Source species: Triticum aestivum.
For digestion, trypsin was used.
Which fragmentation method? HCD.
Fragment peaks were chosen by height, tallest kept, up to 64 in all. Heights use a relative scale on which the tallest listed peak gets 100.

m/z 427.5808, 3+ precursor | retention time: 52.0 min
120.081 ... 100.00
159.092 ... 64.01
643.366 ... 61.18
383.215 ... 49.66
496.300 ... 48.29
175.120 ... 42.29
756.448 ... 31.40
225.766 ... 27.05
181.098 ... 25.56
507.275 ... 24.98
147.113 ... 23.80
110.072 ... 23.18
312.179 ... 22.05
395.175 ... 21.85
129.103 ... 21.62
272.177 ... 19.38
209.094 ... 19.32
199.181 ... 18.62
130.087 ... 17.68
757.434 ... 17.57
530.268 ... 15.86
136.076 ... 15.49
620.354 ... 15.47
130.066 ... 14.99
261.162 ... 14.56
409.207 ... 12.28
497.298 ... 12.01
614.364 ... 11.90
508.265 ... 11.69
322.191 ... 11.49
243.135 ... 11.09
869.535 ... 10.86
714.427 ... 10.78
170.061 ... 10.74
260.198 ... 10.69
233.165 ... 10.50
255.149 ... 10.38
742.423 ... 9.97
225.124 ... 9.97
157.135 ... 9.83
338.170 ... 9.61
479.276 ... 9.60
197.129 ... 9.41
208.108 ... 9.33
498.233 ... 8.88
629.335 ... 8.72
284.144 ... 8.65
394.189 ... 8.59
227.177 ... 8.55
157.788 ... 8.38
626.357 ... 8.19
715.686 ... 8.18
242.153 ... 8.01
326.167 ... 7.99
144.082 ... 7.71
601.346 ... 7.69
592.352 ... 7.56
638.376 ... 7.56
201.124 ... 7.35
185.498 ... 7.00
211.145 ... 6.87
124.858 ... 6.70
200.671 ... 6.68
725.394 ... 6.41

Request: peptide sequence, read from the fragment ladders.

The neutral mass is 1279.721 Da for the 3+ precursor at m/z 427.5808.

The y-ion series, read from the C-terminus, with a start of 19.018 (water plus a proton):
y1 175.120: +156.102 = R
y2 312.179: +137.059 = H
y3 383.215: +71.036 = A
y4 496.300: +113.085 = L/I
y5 643.366: +147.066 = F
y6 756.448: +113.082 = L/I
y7 869.535: +113.087 = L/I
Mass difference, last y ion to MH+: 411.19 = residues not identified by this step

Putting the steps together: [411.19 Da]LLFLAHR. This is not a full sequence. L is written for L/I.

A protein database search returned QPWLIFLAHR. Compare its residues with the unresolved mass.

QPW accounts for the 411.19 gap (calc. 411.191).
Whole peptide: calculated 1279.719 Da, measured 1279.721.

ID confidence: 0.99
Labelled peaks:
120.081 imm. F
159.092 imm. W
643.366 y5
383.215 y3
496.300 y4
175.120 y1
756.448 y6
507.275 b4-H2O
110.072 imm. H
312.179 y2
395.175 b3-NH3
209.094 b2-NH3
199.181 int(LI-CO)
620.354 b5-H2O
261.162 int(IF)
508.265 b4-NH3
322.191 y5 2+
869.535 y7
233.165 int(IF-CO)
479.276 y4-NH3
208.108 b2-H2O
394.189 b3-H2O
227.177 int(LI)
638.376 b5